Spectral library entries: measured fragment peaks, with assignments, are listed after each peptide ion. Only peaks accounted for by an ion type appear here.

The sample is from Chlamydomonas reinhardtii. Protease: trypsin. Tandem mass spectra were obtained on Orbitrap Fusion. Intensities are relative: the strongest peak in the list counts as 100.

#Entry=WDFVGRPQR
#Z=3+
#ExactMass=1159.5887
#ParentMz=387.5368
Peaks
(120.081 17) imm(F); (159.092 66) imm(W); (175.119 35) y1; (235.108 32) int DF-CO
(263.102 9) int DF; (307.180 21) y5^2; (356.714 33) y6^2; (381.861 16) p-NH3^3
(400.230 26) y3; (430.248 84) y7^2; (479.248 14) y8-NH3^2; (487.761 100) y8^2
(596.326 40) y5-NH3; (695.393 18) y6-NH3
$$$$
Confidence: 99%

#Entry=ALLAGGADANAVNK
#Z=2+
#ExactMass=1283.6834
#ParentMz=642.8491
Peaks
(157.134 90) a2; (185.128 100) b2; (298.212 47) b3; (360.223 22) y3
(545.305 25) y5; (731.363 21) y7; (802.406 24) y8; (859.425 38) y9
(916.449 94) y10; (987.486 78) y11; (1100.573 22) y12
$$$$
Confidence: 99%

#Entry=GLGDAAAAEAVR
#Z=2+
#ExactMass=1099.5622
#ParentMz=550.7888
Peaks
(143.118 92) a2; (171.113 21) b2; (175.119 30) y1; (465.731 16) y10^2
(541.781 12) p-H2O^2; (545.304 41) y5; (616.341 79) y6; (687.379 100) y7
(758.415 62) y8; (873.442 22) y9; (930.463 98) y10
$$$$
Confidence: 99%

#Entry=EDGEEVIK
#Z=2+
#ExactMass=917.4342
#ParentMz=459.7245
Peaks
(129.102 15) y1-H2O; (130.086 40) y1-NH3; (147.113 100) y1; (187.071 36) int GE
(227.066 57) b2-H2O; (245.076 15) b2; (260.197 78) y2; (359.265 19) y3
(413.130 16) b4-H2O; (415.182 17) int GEEV; (488.307 65) y4; (674.371 55) y6
(789.400 15) y7
$$$$
Confidence: 99%